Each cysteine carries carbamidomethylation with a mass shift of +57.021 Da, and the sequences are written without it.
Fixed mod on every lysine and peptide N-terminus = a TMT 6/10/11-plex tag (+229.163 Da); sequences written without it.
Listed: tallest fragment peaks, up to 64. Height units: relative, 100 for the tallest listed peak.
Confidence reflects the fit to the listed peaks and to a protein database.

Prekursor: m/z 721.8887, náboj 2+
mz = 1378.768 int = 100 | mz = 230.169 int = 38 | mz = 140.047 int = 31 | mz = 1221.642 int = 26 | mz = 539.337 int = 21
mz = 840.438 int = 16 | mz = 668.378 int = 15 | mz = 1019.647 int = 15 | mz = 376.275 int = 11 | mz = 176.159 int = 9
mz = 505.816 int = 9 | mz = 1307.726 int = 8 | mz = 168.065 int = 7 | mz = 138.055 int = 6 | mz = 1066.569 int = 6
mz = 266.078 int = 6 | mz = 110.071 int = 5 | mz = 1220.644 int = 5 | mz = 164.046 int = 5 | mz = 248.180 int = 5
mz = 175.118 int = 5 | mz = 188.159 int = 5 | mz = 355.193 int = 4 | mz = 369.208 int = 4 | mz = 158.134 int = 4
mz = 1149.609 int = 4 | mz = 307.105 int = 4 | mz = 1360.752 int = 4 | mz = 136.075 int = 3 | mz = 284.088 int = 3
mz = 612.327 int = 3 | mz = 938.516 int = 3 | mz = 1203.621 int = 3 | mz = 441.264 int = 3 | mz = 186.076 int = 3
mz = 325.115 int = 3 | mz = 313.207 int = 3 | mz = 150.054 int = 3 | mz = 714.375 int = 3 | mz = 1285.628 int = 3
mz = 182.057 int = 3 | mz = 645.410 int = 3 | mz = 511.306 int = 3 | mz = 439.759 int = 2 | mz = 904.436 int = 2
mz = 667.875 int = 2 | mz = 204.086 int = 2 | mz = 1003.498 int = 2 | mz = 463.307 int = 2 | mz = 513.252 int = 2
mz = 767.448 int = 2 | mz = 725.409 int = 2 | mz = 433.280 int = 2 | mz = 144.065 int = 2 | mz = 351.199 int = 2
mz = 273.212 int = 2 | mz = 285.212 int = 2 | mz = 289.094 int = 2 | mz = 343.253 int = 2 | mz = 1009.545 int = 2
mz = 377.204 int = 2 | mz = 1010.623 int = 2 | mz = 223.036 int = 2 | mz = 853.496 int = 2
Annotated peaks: {"230.169": "tag ion", "539.337": "y2", "840.438": "b7-CH4SO", "376.275": "y1", "1066.569": "y8", "136.075": "imm Y", "612.327": "b5-CH4SO", "938.516": "y6", "441.264": "b3-CH4SO", "904.436": "b7", "1003.498": "b8-CH4SO", "767.448": "y4", "725.409": "b6-CH4SO", "1009.545": "y7", "377.204": "b1"}
Suggested sequence: M(ox)GAGNLDYK - highly likely, 90%
Modified residues: oxidation on M1
Elemental formula: C57[13C]8H105N13[15N]2O19S
Calculated monoisotopic mass: 1441.7641 Da
Bond coverage: 6 of 8
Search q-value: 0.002
Species: Nematostella vectensis
Measured neutral mass: 1441.763 Da

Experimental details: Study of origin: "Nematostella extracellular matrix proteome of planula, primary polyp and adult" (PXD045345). The sample was sourced from Nematostella vectensis. Recorded for this sample: material: decellularized mesoglea (extracellular matrix). For digestion, trypsin was used. Spectrometer: Q Exactive.